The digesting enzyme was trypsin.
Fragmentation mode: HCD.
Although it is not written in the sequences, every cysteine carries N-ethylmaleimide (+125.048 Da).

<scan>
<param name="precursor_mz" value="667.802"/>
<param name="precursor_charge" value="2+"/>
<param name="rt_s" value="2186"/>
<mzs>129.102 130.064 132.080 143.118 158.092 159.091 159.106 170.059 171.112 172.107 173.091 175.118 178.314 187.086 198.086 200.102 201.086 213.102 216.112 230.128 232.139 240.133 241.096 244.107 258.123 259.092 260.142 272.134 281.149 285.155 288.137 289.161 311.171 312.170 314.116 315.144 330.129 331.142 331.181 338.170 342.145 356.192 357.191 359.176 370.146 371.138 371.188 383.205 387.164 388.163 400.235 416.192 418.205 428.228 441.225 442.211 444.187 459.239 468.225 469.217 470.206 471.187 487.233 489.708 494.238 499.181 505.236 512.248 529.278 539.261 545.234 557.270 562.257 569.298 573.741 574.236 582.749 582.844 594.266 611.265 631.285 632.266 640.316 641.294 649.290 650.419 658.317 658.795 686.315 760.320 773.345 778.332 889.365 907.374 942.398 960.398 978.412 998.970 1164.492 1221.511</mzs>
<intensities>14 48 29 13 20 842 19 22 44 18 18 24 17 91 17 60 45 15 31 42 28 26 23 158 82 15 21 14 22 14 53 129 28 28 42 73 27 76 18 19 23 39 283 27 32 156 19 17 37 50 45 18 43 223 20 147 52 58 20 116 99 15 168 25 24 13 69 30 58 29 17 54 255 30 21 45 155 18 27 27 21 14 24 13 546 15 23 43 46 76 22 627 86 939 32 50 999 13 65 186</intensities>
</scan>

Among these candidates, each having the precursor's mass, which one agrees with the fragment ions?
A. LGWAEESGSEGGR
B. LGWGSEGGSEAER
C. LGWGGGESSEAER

LGWAEESGSEGGR (A). Compare the matched b and y ions: 21 for A, 10 for B and 10 for C.

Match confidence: confident, 99%
Peak labels:
mz,ion
143.118,a2
158.092,y1-NH3
159.091,imm(W)
171.112,b2
173.091,internal AE-CO
175.118,y1
201.086,internal AE
216.112,internal GW-CO
230.128,internal WA-CO
232.139,y2
244.107,internal GW
258.123,internal WA
259.092,internal EE
272.134,y3-NH3
289.161,y3
315.144,internal GWA
330.129,internal AEE
357.191,b3
387.164,internal WAE
400.235,a4
418.205,y4
428.228,b4
444.187,internal GWAE
489.708,y10++
505.236,y5
529.278,a5
539.261,b5-H2O
545.234,y6-NH3
557.270,b5
562.257,y6
573.741,y11-H2O++
574.236,y11-NH3++
582.749,y11++
611.265,y12++
631.285,y7-H2O
632.266,y7-NH3
649.290,y7
658.317,a6
658.795,p-H2O++
686.315,b6
760.320,y8-H2O
773.345,b7
778.332,y8
889.365,y9-H2O
907.374,y9
960.398,y10-H2O
978.412,y10
1164.492,y11
1221.511,y12